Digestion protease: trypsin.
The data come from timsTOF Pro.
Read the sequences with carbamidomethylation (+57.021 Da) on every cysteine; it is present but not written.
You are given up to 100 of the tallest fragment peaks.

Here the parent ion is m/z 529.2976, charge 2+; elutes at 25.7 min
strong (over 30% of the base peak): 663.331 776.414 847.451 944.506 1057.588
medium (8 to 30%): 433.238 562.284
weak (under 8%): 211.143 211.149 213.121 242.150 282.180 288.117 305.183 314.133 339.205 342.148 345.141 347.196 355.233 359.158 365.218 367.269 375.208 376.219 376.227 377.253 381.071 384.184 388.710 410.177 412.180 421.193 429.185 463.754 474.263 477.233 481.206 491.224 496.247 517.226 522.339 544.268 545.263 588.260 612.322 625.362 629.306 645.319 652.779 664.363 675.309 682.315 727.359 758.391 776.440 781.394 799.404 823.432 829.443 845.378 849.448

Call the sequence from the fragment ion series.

Precursor record: m/z 529.2976 | charge 2+ | neutral mass 1056.581 Da.

y series, C-terminal end first, starting from the mass of water plus a proton (19.018):
y 305.183: +286.165 = unidentified residues
y 376.219: +71.036 = A
y 433.238: +57.019 = G
y 562.284: +129.046 = E
y 663.331: +101.047 = T
y 776.414: +113.083 = L/I
y 847.451: +71.037 = A
y 944.506: +97.055 = P
Beyond the last y ion, up to the whole peptide (MH+): 113.08 = L/I

Here is the b series, read from the N-terminus and starting from a proton (1.007):
b2 211.143: +210.136 = a gap consistent with L/I + P
b3 282.180: +71.037 = A
b 625.362: +343.182 = unidentified residues

Putting the steps together: LPALTEGA[286.165]. This is not a full sequence. Leu and Ile weigh the same, so both are written L.

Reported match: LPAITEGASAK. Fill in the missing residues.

- SAK: calculated 286.164, observed 286.165
Whole peptide: calculated 1056.582 Da, measured 1056.581.

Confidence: secure
Labelled peaks:
m/z 211.143: b2
m/z 282.180: b3
m/z 288.117: int. TEG
m/z 305.183: y3
m/z 345.141: int. EGAS
m/z 359.158: int. TEGA
m/z 376.219: y4
m/z 377.253: b4-H2O
m/z 388.710: y8++
m/z 433.238: y5
m/z 463.754: y10-H2O++
m/z 544.268: y6-H2O
m/z 545.263: y6-NH3
m/z 562.284: y6
m/z 625.362: b6
m/z 645.319: y7-H2O
m/z 663.331: y7
m/z 664.363: b7-H2O
m/z 776.414: y8
m/z 829.443: y9-H2O
m/z 847.451: y9
m/z 944.506: y10
m/z 1057.588: p